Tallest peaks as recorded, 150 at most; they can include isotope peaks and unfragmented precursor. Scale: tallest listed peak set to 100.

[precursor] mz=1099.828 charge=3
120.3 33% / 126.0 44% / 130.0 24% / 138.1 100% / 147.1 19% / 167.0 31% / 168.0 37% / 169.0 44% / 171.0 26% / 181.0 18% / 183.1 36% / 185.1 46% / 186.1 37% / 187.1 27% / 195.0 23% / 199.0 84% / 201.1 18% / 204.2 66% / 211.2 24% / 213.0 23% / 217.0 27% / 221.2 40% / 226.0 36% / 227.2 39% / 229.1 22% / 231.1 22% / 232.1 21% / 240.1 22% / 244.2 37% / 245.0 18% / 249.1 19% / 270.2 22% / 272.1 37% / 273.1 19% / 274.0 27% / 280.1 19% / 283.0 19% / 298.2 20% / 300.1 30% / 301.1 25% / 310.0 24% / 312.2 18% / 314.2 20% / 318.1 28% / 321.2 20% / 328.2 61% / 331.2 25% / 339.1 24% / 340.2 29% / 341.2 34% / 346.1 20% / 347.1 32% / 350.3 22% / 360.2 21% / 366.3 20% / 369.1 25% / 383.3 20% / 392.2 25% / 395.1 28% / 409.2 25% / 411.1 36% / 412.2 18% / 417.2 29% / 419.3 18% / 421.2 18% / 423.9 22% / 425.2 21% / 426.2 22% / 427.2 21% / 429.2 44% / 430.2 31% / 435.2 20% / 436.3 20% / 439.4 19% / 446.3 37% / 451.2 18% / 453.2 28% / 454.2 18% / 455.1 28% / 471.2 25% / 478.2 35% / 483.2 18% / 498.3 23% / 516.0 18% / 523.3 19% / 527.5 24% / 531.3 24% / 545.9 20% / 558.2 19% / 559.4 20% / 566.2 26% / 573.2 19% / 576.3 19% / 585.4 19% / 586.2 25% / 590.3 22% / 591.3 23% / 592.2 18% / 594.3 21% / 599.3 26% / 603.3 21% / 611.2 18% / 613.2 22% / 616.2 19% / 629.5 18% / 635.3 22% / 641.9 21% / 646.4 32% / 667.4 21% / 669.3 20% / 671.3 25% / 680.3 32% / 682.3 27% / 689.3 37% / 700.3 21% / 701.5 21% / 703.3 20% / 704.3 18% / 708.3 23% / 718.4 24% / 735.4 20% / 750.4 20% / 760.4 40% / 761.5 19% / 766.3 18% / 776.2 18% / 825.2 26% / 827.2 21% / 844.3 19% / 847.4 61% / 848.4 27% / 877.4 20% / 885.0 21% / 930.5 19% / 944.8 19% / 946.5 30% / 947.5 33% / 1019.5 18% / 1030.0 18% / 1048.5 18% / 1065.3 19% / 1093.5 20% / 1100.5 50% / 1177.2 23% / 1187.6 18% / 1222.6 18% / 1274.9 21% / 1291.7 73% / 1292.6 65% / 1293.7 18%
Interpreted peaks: no assignments
Proposed peptides: none found
Neutral mass: 3296.462 Da

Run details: The sample analysed here came from Mus musculus. Data were collected on Orbitrap Fusion Lumos. Fragment masses are of low resolution, good to about 0.5 m/z.